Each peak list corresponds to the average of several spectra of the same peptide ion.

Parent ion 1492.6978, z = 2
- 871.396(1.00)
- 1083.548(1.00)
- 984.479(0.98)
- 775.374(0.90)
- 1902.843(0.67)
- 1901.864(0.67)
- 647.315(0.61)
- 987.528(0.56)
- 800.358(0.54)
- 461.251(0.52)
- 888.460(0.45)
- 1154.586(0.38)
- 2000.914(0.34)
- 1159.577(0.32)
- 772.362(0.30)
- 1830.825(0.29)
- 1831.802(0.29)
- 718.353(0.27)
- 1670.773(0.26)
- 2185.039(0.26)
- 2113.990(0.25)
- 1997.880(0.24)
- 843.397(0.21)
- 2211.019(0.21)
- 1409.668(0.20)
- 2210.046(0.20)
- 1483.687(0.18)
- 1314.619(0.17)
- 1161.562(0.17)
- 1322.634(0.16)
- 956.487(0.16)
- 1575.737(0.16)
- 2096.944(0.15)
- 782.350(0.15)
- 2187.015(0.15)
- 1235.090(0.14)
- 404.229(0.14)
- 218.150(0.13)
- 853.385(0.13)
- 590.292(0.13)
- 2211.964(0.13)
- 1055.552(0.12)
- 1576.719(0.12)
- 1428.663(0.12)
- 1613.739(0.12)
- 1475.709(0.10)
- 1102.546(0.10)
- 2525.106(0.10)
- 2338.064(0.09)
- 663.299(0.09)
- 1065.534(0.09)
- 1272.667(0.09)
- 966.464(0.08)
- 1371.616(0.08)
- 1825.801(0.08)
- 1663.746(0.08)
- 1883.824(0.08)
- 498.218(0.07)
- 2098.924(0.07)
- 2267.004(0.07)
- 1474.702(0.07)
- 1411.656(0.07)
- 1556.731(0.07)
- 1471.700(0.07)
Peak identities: 218.150 -> y2 | 404.229 -> y3 | 461.251 -> y4 | 590.292 -> y5 | 647.315 -> y6 | 718.353 -> y7 | 775.374 -> y8 | 888.460 -> y9 | 987.528 -> y10 | 1102.546 -> y11 | 1159.577 -> y12 | 1322.634 -> y13 | 1409.668 -> y14 | 1556.731 -> y15 | 1613.739 -> y16 | 1670.773 -> y17 | 1830.825 -> y18 | 1901.864 -> y19 | 2000.914 -> y20 | 2113.990 -> y21 | 2185.039 -> y22 | 1161.562 -> y23++ | 1235.090 -> y24++ | 663.299 -> b6 | 800.358 -> b7 | 871.396 -> b8 | 984.479 -> b9 | 1083.548 -> b10 | 1154.586 -> b11 | 1314.619 -> b12 | 1428.663 -> b14 | 1575.737 -> b15 | 1825.801 -> b17 | 1997.880 -> b19 | 2096.944 -> b20 | 2210.046 -> b21 | 2338.064 -> b23 | 1883.824 -> y19-H2O | 498.218 -> b5-H2O | 782.350 -> b7-H2O | 853.385 -> b8-H2O | 966.464 -> b9-H2O | 1065.534 -> b10-H2O | 772.362 -> a7 | 843.397 -> a8 | 956.487 -> a9 | 1055.552 -> a10 | 1483.687 -> prec-H2O++ | 1576.719 -> b15 M+1 | 1831.802 -> y18 M+1 | 1902.843 -> y19 M+1 | 2211.019 -> b21 M+1
Call: TGLEDFHALVAC[Carbamidomethyl]GGFSYGDVLGAGEGWAK, 0.99
Formula: C134H194N34O42S
Share of listed intensity explained: 93%
Bonds covered: 23 of 28
Protein: Phosphoribosylformylglycinamidine synthase (purL, P15254)
Position in protein: 1080-1108
Taxon: Escherichia coli
Order not fixed by the main ion series: T1-D5, A28-K29

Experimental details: This one is from Escherichia coli. The peptide ions were fragmented by HCD.